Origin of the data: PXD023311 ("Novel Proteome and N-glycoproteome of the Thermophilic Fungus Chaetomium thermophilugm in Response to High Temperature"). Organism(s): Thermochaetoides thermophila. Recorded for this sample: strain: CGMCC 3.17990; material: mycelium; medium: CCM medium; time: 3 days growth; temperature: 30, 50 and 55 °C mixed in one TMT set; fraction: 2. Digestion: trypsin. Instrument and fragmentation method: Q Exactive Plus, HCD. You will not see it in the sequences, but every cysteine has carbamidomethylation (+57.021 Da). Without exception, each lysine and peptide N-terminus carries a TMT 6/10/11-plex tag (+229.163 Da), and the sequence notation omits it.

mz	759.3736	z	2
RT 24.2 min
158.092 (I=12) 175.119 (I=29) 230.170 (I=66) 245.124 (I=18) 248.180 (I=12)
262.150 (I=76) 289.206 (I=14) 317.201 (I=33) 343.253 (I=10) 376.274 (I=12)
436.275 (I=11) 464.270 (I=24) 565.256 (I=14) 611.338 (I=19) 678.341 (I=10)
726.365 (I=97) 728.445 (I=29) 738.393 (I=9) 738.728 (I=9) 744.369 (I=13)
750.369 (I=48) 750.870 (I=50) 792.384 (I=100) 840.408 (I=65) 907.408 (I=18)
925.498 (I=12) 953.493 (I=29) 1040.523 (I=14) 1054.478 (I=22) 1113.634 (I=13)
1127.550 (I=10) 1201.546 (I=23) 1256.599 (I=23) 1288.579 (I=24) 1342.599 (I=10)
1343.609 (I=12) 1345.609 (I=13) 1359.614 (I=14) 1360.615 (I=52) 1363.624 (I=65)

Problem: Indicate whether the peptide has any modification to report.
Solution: No, nothing to report.

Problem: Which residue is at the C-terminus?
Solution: Arginine (R)

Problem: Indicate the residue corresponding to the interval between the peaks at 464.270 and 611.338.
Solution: The distance between the peaks is 147.068, which fits the residue mass of phenylalanine (F), 147.068.

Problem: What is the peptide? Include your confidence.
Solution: SFFDNISSESR [99%]

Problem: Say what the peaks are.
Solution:
175.119 → y1
262.150 → y2
565.256 → y5
678.341 → y6
792.384 → y7
907.408 → y8
1054.478 → y9
1201.546 → y10
317.201 → b1
464.270 → b2
611.338 → b3
726.365 → b4
840.408 → b5
953.493 → b6
1040.523 → b7
1127.550 → b8
1256.599 → b9
158.092 → y1-17
245.124 → y2-17
289.206 → a1
436.275 → a2
925.498 → a6
750.369 → precursor-18^2+
230.170 → whole tag
750.870 → precursor-18^2+ 13C

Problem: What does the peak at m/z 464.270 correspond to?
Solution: Ion b2 is the peak at m/z 464.270: the first 2 residues (SF), charge 1+.

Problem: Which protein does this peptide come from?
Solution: Uncharacterized protein (CTHT_0001800, G0RZ59, Chaetomium thermophilum), residues 503 to 513.

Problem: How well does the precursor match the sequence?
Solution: Expected m/z 759.3753; deviation -2.3 ppm.